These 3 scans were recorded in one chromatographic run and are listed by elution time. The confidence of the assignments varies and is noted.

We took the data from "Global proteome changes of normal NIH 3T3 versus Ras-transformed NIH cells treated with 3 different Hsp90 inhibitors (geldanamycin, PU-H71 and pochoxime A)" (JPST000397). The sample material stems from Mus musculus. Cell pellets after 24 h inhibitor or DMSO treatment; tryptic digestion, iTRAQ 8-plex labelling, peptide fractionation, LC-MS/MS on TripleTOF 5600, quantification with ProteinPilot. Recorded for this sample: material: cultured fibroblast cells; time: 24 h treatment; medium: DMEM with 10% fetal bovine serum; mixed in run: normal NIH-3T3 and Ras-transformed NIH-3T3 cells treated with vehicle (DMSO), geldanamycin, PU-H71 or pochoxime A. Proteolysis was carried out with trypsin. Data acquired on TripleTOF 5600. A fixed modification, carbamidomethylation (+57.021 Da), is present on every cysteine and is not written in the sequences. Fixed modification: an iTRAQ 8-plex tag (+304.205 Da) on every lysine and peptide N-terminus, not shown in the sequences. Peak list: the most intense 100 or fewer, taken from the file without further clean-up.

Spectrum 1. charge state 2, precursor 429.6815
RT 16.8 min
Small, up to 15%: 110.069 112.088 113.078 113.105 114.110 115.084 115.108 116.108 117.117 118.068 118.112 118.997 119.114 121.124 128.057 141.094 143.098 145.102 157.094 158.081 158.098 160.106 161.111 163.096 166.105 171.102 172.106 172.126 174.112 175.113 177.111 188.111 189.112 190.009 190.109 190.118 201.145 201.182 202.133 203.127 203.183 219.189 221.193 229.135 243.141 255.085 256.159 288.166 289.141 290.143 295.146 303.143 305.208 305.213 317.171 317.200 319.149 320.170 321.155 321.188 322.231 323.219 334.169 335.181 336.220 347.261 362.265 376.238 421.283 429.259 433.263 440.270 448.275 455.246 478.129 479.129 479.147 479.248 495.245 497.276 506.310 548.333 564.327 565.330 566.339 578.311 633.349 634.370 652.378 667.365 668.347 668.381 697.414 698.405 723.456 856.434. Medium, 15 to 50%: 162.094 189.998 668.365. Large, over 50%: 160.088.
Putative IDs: unidentified

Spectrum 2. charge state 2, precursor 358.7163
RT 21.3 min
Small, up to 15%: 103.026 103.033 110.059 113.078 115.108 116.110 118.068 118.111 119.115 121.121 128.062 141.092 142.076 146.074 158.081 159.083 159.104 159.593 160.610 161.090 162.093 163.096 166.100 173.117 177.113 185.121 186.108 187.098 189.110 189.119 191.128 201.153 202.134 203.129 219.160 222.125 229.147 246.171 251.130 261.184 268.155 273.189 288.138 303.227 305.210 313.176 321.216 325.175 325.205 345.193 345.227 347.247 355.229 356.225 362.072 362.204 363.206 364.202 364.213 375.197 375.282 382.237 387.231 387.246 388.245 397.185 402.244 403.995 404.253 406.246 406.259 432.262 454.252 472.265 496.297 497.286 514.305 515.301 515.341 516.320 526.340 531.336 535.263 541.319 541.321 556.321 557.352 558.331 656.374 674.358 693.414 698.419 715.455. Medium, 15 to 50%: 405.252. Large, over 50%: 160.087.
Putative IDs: not identified

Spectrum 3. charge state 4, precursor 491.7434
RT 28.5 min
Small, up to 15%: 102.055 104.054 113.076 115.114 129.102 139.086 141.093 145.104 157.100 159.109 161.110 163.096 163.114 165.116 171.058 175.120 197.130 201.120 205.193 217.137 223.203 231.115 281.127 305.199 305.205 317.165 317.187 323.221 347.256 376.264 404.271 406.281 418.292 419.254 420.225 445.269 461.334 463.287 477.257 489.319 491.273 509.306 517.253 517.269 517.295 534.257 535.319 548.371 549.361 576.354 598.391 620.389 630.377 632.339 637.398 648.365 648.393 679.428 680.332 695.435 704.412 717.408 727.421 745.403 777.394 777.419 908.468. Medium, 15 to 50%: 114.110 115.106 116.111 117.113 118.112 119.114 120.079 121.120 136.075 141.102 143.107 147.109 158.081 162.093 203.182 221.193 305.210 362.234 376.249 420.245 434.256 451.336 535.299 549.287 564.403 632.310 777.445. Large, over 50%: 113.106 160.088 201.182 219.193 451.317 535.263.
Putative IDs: no confident match